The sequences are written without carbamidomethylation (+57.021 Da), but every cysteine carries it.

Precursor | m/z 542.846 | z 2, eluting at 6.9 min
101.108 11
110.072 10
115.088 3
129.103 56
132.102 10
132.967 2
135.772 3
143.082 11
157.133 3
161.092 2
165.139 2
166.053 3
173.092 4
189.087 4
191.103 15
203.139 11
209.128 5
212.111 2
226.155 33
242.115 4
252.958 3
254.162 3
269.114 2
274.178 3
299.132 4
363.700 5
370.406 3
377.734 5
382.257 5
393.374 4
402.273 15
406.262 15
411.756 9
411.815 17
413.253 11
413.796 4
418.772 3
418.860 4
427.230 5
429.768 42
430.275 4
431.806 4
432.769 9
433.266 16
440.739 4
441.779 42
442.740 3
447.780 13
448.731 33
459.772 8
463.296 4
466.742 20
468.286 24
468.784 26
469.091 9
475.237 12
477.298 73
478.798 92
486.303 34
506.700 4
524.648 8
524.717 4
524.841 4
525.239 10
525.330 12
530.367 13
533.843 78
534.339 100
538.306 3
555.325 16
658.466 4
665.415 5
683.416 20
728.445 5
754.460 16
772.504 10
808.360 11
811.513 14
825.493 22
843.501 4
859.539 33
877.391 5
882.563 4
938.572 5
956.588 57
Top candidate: KPSNKKKAAL (confidence 0.99)
Modified residues: none | Elemental formula: C48H89N15O13 | Share of listed intensity explained: 59% | Protein's organism: Homo sapiens | Observed mass: 1083.677 Da | Residues whose order the peaks leave open: none
Ion assignments:
132.102  y(1)
203.139  y(2)
274.178  y(3)
402.273  y(4)
530.367  y(5)
658.466  y(6)
772.504  y(7)
859.539  y(8)
430.275  y(8)++
956.588  y(9)
478.798  y(9)++
226.155  b(2)
427.230  b(4)
555.325  b(5)
683.416  b(6)
811.513  b(7)
406.262  b(7)++
882.563  b(8)
441.779  b(8)++
477.298  b(9)++
938.572  y(9)-H2O
209.128  b(2)-NH3
665.415  b(6)-H2O
432.769  b(8)-H2O++
433.266  b(8)-NH3++
468.784  b(9)-NH3++
101.108  a(1)
533.843  precursor-H2O++
534.339  precursor-NH3++
115.088  int. AA-CO
143.082  int. AA

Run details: Biological source: Homo sapiens. Conditions of this sample: strain: JY; material: cells; extract: HLA class I bound peptides (immunoprecipitation); method: Q Exactive. The data were collected using HCD fragmentation.